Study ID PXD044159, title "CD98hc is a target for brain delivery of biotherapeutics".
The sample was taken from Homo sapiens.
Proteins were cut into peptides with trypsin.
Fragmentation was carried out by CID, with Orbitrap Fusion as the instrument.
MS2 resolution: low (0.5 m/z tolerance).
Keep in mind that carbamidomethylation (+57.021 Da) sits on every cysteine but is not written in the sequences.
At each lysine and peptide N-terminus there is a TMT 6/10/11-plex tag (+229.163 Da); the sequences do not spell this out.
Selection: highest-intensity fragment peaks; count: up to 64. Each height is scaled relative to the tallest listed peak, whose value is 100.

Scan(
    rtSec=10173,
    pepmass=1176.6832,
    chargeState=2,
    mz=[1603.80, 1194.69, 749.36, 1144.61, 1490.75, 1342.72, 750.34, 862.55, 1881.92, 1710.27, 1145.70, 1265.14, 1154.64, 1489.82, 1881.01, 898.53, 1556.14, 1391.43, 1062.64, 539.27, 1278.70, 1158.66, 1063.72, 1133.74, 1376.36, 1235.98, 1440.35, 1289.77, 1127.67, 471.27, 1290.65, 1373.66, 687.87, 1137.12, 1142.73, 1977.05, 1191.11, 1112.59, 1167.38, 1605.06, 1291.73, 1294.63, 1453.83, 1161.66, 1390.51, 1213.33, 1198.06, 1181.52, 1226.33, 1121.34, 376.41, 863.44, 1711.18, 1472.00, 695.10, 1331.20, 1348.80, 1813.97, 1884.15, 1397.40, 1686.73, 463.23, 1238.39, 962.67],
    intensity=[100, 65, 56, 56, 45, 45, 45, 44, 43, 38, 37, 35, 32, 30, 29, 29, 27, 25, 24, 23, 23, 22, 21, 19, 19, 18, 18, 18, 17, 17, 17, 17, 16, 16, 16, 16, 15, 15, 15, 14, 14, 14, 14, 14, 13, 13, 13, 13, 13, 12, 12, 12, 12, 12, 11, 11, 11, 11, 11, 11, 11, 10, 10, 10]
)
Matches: unidentified
Precursor neutral mass: 2351.352 Da